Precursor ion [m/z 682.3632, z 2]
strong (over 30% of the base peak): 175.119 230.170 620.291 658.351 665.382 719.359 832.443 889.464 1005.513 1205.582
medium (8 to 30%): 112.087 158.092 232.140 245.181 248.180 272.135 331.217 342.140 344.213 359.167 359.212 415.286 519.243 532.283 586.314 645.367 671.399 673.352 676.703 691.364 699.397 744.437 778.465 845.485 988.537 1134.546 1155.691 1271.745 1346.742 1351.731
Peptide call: [TMT6plex]-EC[Carbamidomethyl]TVIGVSNR
Match confidence: high
Could also be: none in contention
Chemical formula: C53[13C]4H99N16[15N]O19S | Mass error: -0.7 ppm | Share of listed intensity explained: 58% | Backbone bonds with an ion: 8 of 9 | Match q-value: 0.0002 | Neutral mass: 1362.712 Da | Residues whose order the peaks leave open: S8-N9
Fragment annotation: 230.170 tag ion, 889.464 b6, 719.359 b4, 175.119 y1, 1005.513 y9, 620.291 b3, 832.443 b5, 359.212 b1, 673.352 precursor-H2O++, 532.283 y5, 988.537 b7, 645.367 y6, 331.217 a1, 691.364 a4, 519.243 b2, 272.135 y2-NH3, 845.485 y8, 112.087 immonium R-NH3, 158.092 y1-NH3, 359.167 y3-NH3, 744.437 y7

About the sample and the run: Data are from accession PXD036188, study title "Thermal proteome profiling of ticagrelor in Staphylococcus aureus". The sample material stems from Staphylococcus aureus. Recorded for this sample: tmt mix: ticagrelor doses and temperatures (2D thermal proteome profiling). The peptides result from digestion with trypsin. Acquisition instrument: Q Exactive.